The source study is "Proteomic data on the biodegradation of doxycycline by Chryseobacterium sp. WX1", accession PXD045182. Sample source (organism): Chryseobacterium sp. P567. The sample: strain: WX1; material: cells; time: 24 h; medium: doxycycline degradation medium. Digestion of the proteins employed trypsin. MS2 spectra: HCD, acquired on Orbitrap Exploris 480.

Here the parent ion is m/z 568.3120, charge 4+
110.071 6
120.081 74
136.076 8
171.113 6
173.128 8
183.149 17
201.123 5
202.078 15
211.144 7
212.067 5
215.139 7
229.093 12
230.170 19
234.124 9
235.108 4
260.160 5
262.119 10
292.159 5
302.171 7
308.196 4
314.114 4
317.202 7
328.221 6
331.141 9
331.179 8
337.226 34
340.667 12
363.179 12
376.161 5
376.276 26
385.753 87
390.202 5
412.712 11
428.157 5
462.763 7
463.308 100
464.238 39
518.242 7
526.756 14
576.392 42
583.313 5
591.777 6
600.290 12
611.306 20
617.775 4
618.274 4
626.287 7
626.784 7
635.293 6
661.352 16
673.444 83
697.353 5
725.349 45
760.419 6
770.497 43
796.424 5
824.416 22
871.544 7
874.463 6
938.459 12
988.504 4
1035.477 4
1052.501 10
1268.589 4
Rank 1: (tmt)-SM(ox)FNVNNFSITPPLSK(tmt) (almost certain)
Modified residues: a TMT 6/10/11-plex tag on the N-terminus, oxidation on M2 and a TMT 6/10/11-plex tag on K16 | Chemical formula: C97[13C]8H166N22[15N]2O29S | Matched intensity: 81% | Order not shown by the fragments: F8-I10
Marked peaks: 120.081 F immonium; 173.128 SI-CO internal; 183.149 PL-CO internal; 201.123 SI internal; 211.144 PL internal; 215.139 IT internal; 229.093 NN internal; 230.170 cleaved tag; 234.124 FN-CO internal; 235.108 FS internal; 262.119 FN internal; 302.171 SIT internal; 308.196 PPL internal; 317.202 b1; 328.221 y4-H2O^2; 337.226 y4^2; 376.161 NNF internal; 376.276 y1; 385.753 y5^2; 463.308 y2; 464.238 b2; 576.392 y3; 583.313 a3; 611.306 b3; 661.352 b4-CH4SO; 673.444 y4; 697.353 a4; 725.349 b4; 760.419 b5-CH4SO; 770.497 y5; 796.424 a5; 824.416 b5; 871.544 y6; 874.463 b6-CH4SO; 938.459 b6; 988.504 b7-CH4SO; 1035.477 b7-NH3; 1052.501 b7; 1268.589 b9-H2O